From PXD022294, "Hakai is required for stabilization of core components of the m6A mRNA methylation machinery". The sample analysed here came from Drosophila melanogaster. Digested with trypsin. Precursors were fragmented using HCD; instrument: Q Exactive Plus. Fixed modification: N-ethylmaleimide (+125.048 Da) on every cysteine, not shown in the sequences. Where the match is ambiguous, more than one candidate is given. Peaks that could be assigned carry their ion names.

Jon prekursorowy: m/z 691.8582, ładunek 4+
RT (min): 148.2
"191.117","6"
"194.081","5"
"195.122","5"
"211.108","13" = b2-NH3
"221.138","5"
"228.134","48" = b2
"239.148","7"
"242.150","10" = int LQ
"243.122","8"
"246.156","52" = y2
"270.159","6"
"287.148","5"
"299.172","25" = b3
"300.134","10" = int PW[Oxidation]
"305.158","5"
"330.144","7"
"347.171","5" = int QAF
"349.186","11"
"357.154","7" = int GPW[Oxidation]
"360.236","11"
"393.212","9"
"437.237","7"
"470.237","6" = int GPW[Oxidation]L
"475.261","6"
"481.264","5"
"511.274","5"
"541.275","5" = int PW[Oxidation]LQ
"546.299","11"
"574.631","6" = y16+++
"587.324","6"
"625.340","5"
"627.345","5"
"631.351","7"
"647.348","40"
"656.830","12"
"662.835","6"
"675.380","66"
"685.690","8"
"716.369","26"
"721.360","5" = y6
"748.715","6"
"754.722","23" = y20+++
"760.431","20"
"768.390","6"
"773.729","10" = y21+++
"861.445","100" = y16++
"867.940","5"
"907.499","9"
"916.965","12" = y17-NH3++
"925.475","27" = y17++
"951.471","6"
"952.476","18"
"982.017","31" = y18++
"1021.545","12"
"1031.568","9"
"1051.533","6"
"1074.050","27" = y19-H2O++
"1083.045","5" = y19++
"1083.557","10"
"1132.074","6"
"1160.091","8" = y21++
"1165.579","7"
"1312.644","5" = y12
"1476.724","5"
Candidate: VQAFGPW[Oxidation]LQPGVRPNAATHFNVDAR [85%]
Molecular formula: C125H186N38O34
Monoisotopic mass: 2763.3994 Da
Precursor error: +1.6 ppm
Cleavages seen: 11 of 24
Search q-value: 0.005
Source protein: Filamin-A (cher, Q9VEN1)
Protein positions: 743-767
Taxon: Drosophila melanogaster
Neutral mass: 2763.404 Da
Residues whose order the peaks leave open: V1-Q2, P10-R13, P14-H19, F20-D23, A24-R25